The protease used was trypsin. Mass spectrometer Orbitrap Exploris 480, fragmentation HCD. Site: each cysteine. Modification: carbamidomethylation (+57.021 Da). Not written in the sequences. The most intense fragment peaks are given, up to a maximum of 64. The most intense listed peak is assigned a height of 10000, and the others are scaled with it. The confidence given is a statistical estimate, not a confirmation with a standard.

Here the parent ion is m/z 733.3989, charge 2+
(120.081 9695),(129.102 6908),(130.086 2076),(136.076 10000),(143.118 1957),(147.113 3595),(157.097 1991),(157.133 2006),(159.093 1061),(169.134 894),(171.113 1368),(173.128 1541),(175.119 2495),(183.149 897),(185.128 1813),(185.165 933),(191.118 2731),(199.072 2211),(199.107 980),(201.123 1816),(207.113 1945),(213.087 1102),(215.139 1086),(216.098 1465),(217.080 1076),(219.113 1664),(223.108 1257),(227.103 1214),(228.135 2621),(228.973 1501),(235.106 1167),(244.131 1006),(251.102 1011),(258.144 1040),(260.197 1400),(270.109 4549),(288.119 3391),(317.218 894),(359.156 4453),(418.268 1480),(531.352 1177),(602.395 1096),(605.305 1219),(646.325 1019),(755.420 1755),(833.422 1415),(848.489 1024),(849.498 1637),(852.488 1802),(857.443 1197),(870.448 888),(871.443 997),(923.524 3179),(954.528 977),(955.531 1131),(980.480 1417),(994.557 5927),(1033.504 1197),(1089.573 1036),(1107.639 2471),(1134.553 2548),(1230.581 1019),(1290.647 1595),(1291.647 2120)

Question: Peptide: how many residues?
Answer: It has 15 residues.

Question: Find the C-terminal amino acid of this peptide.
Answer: It is lysine (K).

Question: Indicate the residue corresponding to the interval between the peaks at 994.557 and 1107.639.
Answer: The gap comes to 113.082. The residue that fits is leucine or isoleucine (L/I), residue mass 113.084.

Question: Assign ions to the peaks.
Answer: y1-H2O at 129.10; y1-NH3 at 130.09; Imm-Y at 136.08; y1 at 147.11; b2-H2O at 199.07; b2 at 217.08; int. TAA at 244.13; y2 at 260.20; b3-H2O at 270.11; b3 at 288.12; y3 at 317.22; b4 at 359.16; y4 at 418.27; y5 at 531.35; y6 at 602.40; y8 at 852.49; y9 at 923.52; y10 at 994.56; y11 at 1107.64

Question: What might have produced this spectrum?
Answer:
1. N(+0.98)TAAIAASYALTGLK	high, 98%

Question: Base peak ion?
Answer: m/z 136.076 = Imm-Y; the immonium ion of tyrosine.

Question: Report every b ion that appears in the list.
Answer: b2, b3 and b4.